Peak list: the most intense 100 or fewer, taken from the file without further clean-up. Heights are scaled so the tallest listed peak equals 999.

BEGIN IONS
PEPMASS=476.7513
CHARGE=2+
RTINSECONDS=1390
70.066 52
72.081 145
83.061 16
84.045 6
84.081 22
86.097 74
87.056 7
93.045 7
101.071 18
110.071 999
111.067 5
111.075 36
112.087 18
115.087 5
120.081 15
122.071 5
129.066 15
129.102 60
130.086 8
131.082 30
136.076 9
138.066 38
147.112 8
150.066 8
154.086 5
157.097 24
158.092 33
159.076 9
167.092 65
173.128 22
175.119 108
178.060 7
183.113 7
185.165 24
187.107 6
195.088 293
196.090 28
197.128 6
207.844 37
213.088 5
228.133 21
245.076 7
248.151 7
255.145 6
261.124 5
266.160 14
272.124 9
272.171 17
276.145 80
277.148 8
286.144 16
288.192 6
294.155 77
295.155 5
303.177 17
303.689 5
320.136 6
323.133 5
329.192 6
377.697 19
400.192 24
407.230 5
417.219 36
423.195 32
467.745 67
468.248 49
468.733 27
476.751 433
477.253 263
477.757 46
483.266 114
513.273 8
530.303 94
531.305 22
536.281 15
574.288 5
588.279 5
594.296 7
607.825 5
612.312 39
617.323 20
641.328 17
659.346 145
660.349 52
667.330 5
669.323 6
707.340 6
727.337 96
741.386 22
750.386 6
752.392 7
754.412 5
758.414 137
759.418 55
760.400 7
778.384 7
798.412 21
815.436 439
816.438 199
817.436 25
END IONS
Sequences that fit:
1. HGVELNGAR | 99%
Elemental formula: C39H65N15O13; Intensity explained: 83%; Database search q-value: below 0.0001; Protein: Bifunctional protein FolD (folD, A0A9R0U681); Location: 152-160; Species: Amycolatopsis mediterranei; Observed mass: 951.488 Da; Order taken from the database: none
Marked peaks: 72.081 -> imm V; 84.045 -> imm E-H2O; 86.097 -> imm L/I; 87.056 -> imm N; 110.071 -> imm H; 111.075 -> imm H+i; 112.087 -> imm R-NH3; 129.102 -> int(GV-CO); 157.097 -> int(GV); 158.092 -> y1-NH3; 167.092 -> a2; 175.119 -> y1; 195.088 -> b2; 196.090 -> b2+i; 266.160 -> a3; 276.145 -> b3-H2O; 277.148 -> b3-H2O+i; 294.155 -> b3; 295.155 -> b3+i; 303.177 -> y3; 400.192 -> y4-NH3; 417.219 -> y4; 423.195 -> b4; 467.745 -> precursor-H2O²⁺; 468.248 -> precursor-H2O²⁺+i; 476.751 -> precursor²⁺; 477.253 -> precursor²⁺+i; 477.757 -> precursor²⁺+2i; 513.273 -> y5-NH3; 530.303 -> y5; 531.305 -> y5+i; 536.281 -> b5; 659.346 -> y6; 660.349 -> y6+i; 707.340 -> b7; 741.386 -> y7-NH3; 750.386 -> a8; 758.414 -> y7; 759.418 -> y7+i; 778.384 -> b8; 798.412 -> y8-NH3; 815.436 -> y8; 816.438 -> y8+i; 817.436 -> y8+2i
Likely interfering peptide: AGVDEPNPR, 2+, precursor 477.73. Ions: 129.066 -> b2; 228.133 -> b3; 272.171 -> y2; 483.266 -> y4; 612.312 -> y5; 727.337 -> y6

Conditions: The origin of the sample is Amycolatopsis mediterranei S699. Recorded for this sample: material: cells. Protein cleavage by trypsin. Spectra were acquired on Q Exactive.